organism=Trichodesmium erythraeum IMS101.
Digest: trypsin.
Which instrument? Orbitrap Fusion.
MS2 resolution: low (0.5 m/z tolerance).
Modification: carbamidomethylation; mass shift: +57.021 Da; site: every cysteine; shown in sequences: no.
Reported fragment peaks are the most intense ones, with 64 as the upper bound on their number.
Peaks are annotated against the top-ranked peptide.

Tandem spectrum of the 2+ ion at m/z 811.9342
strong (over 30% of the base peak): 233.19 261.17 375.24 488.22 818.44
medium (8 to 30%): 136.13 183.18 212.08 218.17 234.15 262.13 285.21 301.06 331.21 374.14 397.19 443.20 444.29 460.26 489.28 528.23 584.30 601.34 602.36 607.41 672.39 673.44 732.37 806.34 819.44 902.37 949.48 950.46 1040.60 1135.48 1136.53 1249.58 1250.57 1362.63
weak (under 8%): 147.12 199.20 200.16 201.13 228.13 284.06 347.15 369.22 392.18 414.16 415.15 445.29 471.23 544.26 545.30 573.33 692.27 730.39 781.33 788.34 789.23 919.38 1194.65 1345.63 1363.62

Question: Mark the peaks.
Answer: {"Y immonium": 136.13, "y1": 147.12, "y2-H2O": 200.16, "y2": 218.17, "a2": 233.19, "b2": 261.17, "y3": 331.21, "b3": 374.14, "y4": 444.29, "y4 13C": 445.29, "a4": 460.26, "b4-NH3": 471.23, "b4": 488.22, "b4 13C": 489.28, "b5-NH3": 528.23, "b5": 545.30, "y5": 607.41, "b7-NH3": 788.34, "y7": 818.44, "y7 13C": 819.44, "b8": 902.37, "y8": 949.48, "y8 13C": 950.46, "y10": 1135.48, "y10 13C": 1136.53, "y11": 1249.58, "y11 13C": 1250.57, "y12-NH3": 1345.63, "y12": 1362.63, "y12 13C": 1363.62}

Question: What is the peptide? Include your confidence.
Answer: FILNGEMPNYLLAK
How sure: 99%
Other possibilities: none

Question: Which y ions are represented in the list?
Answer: y1, y2, y3, y4, y5, y7, y8, y10, y11 and y12.